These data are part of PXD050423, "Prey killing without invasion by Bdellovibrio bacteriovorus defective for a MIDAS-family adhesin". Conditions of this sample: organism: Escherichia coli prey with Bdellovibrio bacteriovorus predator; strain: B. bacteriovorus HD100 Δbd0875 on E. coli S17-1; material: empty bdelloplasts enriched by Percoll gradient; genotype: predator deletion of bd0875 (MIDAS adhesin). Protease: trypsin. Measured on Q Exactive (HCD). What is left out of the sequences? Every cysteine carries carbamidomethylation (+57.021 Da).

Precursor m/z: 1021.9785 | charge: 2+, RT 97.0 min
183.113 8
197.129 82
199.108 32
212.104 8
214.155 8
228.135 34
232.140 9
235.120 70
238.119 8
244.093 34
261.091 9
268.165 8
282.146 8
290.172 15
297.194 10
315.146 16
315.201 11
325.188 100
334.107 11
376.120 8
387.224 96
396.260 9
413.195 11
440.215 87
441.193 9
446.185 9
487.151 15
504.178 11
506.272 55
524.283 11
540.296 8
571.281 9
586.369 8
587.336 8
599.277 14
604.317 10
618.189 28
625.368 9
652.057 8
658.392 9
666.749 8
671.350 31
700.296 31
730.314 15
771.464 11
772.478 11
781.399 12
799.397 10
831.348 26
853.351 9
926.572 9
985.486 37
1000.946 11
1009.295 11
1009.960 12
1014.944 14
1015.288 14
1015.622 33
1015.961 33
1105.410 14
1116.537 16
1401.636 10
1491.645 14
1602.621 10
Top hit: AGVPVQDMEMWQFHPTGI (confidence 0.99)
PTMs: none; Calculated mass: 2041.9390 Da; Mass error: +1.7 ppm; Explained intensity: 46%; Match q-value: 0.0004; Peptide ends: one end was not made by the enzyme; Order not fixed by the main ion series: A1-V3, V5-Q6, D7-E9, W11-Q12, T16-I18
Ion assignments:
b3 228.135
y3 290.172
a4 297.194
b4 325.188
int DME 376.120
y4 387.224
int QFH 413.195
int PVQD 440.215
int MWQ 446.185
int QDME 504.178
y5-H2O 506.272
y5 524.283
int WQFH 599.277
y6 671.350
int PVQDME 700.296
y7-H2O 781.399
y8 985.486
y9 1116.537
y12 1491.645